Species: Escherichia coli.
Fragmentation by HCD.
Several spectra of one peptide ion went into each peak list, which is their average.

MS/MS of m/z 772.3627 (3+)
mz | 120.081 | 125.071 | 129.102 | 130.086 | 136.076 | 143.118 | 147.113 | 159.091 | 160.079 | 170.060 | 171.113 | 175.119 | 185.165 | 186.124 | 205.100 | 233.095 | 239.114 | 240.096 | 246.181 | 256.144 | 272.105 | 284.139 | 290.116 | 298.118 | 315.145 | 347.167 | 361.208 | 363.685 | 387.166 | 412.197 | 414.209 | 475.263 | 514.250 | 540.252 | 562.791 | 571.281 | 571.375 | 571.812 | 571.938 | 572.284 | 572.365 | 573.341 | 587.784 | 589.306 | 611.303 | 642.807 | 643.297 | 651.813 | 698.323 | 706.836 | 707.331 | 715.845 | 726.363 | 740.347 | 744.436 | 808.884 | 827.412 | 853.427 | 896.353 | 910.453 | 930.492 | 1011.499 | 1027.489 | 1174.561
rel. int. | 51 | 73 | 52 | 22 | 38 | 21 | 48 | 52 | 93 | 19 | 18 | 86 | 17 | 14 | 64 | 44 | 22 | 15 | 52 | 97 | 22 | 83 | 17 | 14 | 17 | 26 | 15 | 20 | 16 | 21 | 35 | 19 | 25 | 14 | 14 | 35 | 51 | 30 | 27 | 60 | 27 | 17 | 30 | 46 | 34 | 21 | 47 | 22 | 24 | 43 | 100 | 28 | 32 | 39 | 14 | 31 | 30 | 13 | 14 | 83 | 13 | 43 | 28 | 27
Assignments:
ion	m/z
imm. F	120.081
imm. W	159.091
y1	175.119
y3	347.167
y6^2	363.685
int. PWQ	412.197
y7^2	414.209
y4	475.263
y9^2	514.250
int. PWQQ	540.252
y5-NH3	572.284
y10^2	587.784
y5	589.306
y11-H2O^2	642.807
y11-NH3^2	643.297
y11^2	651.813
y12-H2O^2	706.836
y12-NH3^2	707.331
y12^2	715.845
y6	726.363
y13^2	808.884
y7	827.412
y9	1027.489
y10	1174.561
Candidates:
- QC[Carbamidomethyl]KANPWQQFAETHNKGDR, high, 99%
Modifications: carbamidomethylation on C2
Molecular formula: C98H147N33O31S
Share of listed intensity explained: 39%
Residues the ladder does not order: Q1-P6, A11-E12, G17-D18